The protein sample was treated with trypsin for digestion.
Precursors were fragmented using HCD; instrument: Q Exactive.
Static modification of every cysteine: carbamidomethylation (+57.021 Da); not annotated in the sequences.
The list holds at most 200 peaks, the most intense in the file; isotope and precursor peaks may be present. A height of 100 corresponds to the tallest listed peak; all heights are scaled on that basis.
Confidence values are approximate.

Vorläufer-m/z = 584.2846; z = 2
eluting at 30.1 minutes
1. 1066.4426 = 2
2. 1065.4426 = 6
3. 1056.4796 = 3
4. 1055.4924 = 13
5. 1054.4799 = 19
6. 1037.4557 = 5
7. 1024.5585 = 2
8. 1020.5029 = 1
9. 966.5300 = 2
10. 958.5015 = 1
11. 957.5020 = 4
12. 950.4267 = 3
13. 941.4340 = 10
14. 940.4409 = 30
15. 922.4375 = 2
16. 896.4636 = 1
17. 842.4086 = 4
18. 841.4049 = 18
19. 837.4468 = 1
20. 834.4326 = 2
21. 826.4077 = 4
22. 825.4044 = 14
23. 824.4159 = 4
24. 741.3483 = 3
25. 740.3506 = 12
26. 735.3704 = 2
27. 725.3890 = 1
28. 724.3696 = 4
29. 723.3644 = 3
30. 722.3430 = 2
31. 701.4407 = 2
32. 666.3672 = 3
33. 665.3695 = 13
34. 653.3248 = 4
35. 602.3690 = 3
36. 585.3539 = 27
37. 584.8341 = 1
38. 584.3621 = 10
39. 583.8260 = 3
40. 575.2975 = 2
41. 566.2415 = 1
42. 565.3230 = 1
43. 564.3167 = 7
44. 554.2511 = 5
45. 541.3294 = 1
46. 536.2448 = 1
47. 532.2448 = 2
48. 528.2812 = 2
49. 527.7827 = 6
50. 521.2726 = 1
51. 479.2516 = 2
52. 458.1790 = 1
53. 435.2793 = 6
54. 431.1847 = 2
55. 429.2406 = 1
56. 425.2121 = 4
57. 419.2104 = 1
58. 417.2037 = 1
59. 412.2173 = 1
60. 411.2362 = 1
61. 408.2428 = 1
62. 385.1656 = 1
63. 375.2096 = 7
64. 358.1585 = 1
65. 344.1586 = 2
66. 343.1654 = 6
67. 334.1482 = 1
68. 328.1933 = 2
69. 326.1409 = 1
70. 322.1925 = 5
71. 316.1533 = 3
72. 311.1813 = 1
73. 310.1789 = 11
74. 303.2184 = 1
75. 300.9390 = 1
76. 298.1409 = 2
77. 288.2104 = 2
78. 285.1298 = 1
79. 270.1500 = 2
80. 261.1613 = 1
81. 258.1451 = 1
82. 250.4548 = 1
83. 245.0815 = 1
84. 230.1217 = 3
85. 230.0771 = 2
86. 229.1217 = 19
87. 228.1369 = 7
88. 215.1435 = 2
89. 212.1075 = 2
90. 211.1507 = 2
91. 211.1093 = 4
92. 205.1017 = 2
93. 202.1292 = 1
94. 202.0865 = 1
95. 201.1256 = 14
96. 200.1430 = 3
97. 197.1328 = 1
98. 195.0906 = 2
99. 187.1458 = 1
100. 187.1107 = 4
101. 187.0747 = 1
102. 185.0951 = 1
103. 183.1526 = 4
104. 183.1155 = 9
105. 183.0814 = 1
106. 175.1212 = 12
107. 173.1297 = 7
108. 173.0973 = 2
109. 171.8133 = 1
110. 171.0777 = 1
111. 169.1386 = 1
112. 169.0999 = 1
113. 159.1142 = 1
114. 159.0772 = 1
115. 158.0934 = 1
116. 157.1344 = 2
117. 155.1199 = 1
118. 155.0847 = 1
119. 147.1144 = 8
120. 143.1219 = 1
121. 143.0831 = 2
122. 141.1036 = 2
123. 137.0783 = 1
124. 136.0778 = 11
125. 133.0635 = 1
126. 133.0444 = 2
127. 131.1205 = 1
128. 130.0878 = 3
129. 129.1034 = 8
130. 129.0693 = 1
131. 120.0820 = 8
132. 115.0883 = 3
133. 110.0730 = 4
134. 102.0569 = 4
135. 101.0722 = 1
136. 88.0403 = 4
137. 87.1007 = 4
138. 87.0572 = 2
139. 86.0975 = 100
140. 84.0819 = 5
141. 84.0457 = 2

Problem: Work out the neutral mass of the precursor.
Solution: M = (m/z − 1.00728) × 2 = 1166.555 Da.

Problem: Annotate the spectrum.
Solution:
  86.0975 imm L/I
  940.4409 y(7)
  1054.4799 y(8)
  825.4044 y(6)
  1055.4924 y(8) isotope
  665.3695 y(5)
  175.1212 y(1)
  120.0820 imm F
  228.1369 b(2)
  564.3167 y(4)
  435.2793 y(3)
  343.1654 b(3)
  1037.4557 y(8)-NH3
  322.1925 y(2)
  211.1093 b(2)-NH3
  102.0569 imm E
  826.4077 y(6) isotope
  87.1007 imm L/I isotope
  88.0403 imm D
  200.1430 a(2)
  666.3672 y(5) isotope
  84.0457 imm E-H2O
  133.0444 imm C(cam)
  87.0572 imm N
  326.1409 b(3)-NH3
  565.3230 y(4) isotope
  158.0934 y(1)-NH3

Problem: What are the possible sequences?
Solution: INDCTELFR, probability 99%

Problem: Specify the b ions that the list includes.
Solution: b2 and b3.

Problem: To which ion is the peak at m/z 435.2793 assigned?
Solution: Peak at m/z 435.2793, assigned y(3): the last 3 residues (LFR), charge 1+.